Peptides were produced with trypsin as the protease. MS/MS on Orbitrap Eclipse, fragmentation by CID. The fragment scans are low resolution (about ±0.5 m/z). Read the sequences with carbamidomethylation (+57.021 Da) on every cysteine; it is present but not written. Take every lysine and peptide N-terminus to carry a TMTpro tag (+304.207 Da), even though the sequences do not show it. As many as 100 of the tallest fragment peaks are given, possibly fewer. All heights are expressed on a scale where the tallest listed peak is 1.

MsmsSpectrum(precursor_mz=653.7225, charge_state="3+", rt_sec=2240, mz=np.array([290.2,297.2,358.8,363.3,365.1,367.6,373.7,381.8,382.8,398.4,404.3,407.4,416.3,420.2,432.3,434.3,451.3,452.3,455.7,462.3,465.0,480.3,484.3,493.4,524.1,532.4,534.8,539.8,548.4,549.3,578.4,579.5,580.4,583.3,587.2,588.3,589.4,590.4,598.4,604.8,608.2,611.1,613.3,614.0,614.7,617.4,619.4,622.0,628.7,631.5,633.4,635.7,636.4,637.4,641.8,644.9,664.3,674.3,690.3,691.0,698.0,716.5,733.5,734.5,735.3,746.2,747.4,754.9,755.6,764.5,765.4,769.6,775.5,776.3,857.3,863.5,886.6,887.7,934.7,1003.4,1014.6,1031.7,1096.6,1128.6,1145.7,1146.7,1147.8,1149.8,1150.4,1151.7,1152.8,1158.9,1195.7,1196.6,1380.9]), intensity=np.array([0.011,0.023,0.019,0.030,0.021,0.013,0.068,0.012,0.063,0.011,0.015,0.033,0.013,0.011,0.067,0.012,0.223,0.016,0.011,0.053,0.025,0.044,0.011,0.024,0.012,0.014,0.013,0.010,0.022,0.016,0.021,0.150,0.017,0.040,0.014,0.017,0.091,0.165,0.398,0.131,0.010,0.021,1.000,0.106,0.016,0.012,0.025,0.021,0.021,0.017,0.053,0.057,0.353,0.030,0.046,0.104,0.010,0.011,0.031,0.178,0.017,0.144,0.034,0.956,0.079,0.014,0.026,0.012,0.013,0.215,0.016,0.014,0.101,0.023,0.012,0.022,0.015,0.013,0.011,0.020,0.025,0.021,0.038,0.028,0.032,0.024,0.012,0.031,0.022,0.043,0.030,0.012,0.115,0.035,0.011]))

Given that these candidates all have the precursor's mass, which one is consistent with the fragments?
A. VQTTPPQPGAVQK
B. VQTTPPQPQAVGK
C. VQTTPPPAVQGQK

C.

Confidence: 99%
Peak annotations:
y9 2+	613.3
b4	734.5
b9 2+	598.4
y3	636.4
y1	451.3
y4	764.5
b11 2+	691.0
y2	579.5
b4-H2O	716.5
b9	1195.7
b9-H2O 2+	589.4
b4 iso1	735.3
y5 2+	432.3
y4 2+	382.8
b3	633.4
b8	1096.6
b9 iso1	1196.6
y3 iso1	637.4
y8	1128.6
b6 2+	465.0
y7-NH3	1014.6
y3-NH3	619.4
y5	863.5
y7	1031.7
y2 iso1	580.4
y1 iso1	452.3
y4 iso1	765.4